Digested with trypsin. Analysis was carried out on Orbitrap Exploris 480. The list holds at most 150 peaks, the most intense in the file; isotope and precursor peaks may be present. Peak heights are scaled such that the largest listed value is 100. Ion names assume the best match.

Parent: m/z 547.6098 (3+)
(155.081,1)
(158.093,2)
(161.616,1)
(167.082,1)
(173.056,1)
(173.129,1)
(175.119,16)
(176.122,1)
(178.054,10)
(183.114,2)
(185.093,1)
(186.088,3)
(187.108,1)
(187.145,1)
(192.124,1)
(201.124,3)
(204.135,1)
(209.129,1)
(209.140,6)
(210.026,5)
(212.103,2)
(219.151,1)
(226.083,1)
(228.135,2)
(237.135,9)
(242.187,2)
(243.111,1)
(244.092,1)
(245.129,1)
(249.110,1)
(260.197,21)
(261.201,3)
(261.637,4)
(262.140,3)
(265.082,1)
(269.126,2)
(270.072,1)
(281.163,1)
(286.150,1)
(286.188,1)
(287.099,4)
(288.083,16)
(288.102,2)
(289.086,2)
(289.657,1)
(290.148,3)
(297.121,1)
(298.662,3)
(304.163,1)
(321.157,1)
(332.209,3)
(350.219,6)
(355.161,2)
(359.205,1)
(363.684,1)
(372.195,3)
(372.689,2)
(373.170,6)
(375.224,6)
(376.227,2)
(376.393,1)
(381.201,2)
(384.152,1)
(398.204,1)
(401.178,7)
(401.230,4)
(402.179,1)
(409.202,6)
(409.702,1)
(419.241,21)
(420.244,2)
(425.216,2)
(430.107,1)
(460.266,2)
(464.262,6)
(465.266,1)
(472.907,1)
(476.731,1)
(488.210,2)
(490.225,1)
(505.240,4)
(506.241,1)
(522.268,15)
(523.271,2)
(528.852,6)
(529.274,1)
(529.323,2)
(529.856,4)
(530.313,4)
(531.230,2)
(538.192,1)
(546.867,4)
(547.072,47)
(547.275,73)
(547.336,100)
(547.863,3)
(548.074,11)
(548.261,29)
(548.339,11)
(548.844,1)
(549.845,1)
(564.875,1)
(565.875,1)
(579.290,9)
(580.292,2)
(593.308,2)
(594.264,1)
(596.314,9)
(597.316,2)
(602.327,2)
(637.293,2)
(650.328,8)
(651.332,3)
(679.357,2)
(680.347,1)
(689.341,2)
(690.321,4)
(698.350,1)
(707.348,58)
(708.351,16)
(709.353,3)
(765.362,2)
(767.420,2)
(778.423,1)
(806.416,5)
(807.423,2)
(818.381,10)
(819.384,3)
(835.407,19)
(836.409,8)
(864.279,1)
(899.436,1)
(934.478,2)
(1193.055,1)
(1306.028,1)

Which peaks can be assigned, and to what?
[(175.119, "y(1) +R"), (425.216, "y(3) +SY"), (522.268, "y(4) +P"), (261.637, "y(4) 2+"), (593.308, "y(5) +A"), (650.328, "y(6) +G"), (835.407, "y(8) +QG"), (237.135, "b(2) +HV"), (350.219, "b(3) +I"), (464.262, "b(4) +N"), (579.290, "b(5) +D"), (290.148, "b(5) 2+"), (707.348, "b(6) +Q"), (806.416, "b(7) +V"), (934.478, "b(8) +Q"), (158.093, "y(1)-NH3"), (321.157, "y(2)-NH3"), (505.240, "y(4)-NH3"), (818.381, "y(8)-NH3"), (409.202, "y(8)-H2O 2+"), (332.209, "b(3)-H2O"), (689.341, "b(6)-H2O"), (690.321, "b(6)-NH3"), (209.140, "a(2)"), (679.357, "a(6)"), (778.423, "a(7)"), (167.082, "int. PS-H2O"), (185.093, "int. PS"), (186.088, "int. QG"), (228.135, "int. IN"), (243.111, "int. QGG"), (244.092, "int. DQ"), (176.122, "y(1) 13C"), (409.702, "y(8)-H2O 2+ 13C"), (465.266, "b(4) 13C"), (506.241, "y(4)-NH3 13C"), (523.271, "y(4) 13C"), (580.292, "b(5) 13C"), (651.332, "y(6) 13C"), (708.351, "b(6) 13C"), (709.353, "b(6) 13C2"), (807.423, "b(7) 13C"), (819.384, "y(8)-NH3 13C"), (836.409, "y(8) 13C")]

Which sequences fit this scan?
HVINDQVQGGAPSYR, probability 0.99

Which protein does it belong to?
Amine oxidase domain-containing protein (CHLRE_16g686400v5, A0A2K3CUP7), residues 63 to 77.

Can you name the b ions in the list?
b2, b3, b4, b5, b6, b7 and b8.

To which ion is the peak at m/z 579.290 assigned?
m/z 579.290 is identified as b(5), representing the first 5 residues (HVIND), charge 1+.

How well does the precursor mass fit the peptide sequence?
The computed m/z is 547.6095; the error is therefore +0.6 ppm.